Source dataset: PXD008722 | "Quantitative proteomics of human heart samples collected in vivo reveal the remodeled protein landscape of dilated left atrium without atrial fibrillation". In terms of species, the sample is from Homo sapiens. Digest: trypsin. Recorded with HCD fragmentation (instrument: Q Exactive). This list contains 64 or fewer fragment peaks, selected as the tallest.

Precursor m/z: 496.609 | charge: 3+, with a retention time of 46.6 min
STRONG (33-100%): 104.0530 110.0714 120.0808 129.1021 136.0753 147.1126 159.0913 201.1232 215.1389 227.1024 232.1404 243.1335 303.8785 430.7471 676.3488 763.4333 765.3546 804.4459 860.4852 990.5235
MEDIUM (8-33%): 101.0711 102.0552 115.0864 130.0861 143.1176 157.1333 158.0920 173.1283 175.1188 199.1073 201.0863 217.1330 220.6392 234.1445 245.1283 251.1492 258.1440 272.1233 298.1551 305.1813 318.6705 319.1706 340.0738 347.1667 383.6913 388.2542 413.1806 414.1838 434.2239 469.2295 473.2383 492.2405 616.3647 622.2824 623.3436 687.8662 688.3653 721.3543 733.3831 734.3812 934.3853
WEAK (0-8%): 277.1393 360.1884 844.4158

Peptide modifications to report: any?
No reportable modification.

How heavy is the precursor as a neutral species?
It is 1486.805 Da, since (m/z − 1.00728) × 3 gives that value.

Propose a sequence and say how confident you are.
IEAAIWKEIEASK
Assignment confidence: very high

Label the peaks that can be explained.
{"immonium E": 102.0552, "y1-H2O": 129.1021, "y1-NH3": 130.0861, "y1": 147.1126, "immonium W": 159.0913, "a2": 215.1389, "y2": 234.1445, "b2": 243.1335, "int(EAA)": 272.1233, "y3": 305.1813, "y4": 434.2239, "y11++": 623.3436, "y6": 676.3488, "y12++": 687.8662, "y12++ iso1": 688.3653, "y7": 804.4459, "y8": 990.5235}

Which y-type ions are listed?
y1, y2, y3, y4, y6, y7, y8, y11 and y12.

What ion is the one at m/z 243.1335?
m/z 243.1335 = b2; the first 2 residues (IE), charge 1+.